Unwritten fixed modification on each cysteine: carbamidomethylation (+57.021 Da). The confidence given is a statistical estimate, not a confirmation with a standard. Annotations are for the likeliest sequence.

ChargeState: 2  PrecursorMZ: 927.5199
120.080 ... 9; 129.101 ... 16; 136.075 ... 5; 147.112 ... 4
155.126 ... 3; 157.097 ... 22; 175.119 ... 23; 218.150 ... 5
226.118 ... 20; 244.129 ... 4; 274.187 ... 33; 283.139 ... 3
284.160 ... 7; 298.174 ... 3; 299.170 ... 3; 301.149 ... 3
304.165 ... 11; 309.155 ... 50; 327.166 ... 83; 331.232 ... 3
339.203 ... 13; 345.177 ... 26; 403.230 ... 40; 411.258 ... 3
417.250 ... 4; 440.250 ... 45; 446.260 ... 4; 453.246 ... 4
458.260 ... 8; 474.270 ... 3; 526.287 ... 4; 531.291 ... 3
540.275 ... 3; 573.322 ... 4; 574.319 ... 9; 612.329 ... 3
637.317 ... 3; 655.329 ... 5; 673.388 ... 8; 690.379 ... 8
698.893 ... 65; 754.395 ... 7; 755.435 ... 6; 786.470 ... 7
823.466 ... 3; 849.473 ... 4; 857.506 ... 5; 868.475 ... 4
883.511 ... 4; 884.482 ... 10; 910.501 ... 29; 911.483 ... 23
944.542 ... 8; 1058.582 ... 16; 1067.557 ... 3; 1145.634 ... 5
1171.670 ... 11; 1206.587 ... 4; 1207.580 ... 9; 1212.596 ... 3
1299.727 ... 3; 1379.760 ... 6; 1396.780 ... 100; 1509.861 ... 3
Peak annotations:
m/z 147.112: y1 +K
m/z 218.150: y2 +A
m/z 331.232: y3 +L
m/z 446.260: y4 +D
m/z 574.319: y5 +Q
m/z 673.388: y6 +V
m/z 786.470: y7 +L
m/z 857.506: y8 +A
m/z 944.542: y9 +S
m/z 1058.582: y10 +N
m/z 1171.670: y11 +L
m/z 1299.727: y12 +Q
m/z 1396.780: y13 +P
m/z 698.893: y13(2+)
m/z 1509.861: y14 +L
m/z 755.435: y14(2+)
m/z 849.473: y16(2+) +ST
m/z 157.097: b1 +[Carbamyl]-I
m/z 244.129: b2 +S
m/z 345.177: b3 +T
m/z 458.260: b4 +L
m/z 910.501: b8
m/z 1379.760: y13-NH3
m/z 690.379: y13-NH3(2+)
m/z 226.118: b2-H2O
m/z 327.166: b3-H2O
m/z 440.250: b4-H2O
m/z 129.101: a1
m/z 339.203: int LPQ
m/z 453.246: int PQLN
m/z 540.275: int PQLNS
Plausible peptides:
  [Carbamyl]-ISTLPQLNSALVQDLAK: 99%
Elemental formula: C81H140N22O27
Monoisotopic mass: 1853.0258 Da
Precursor error: -0.3 ppm
Share of listed intensity explained: 65%
Protein's organism: Homo sapiens

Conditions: The sample comes from Homo sapiens. The sample: material: cells; strain: 143B.TK- and its rho0 derivative (mixed); method: SILAC labelling, Q Exactive; silac mix: rho0 cells versus parental 143B.TK- cells. The protease used was trypsin. Acquired with HCD fragmentation.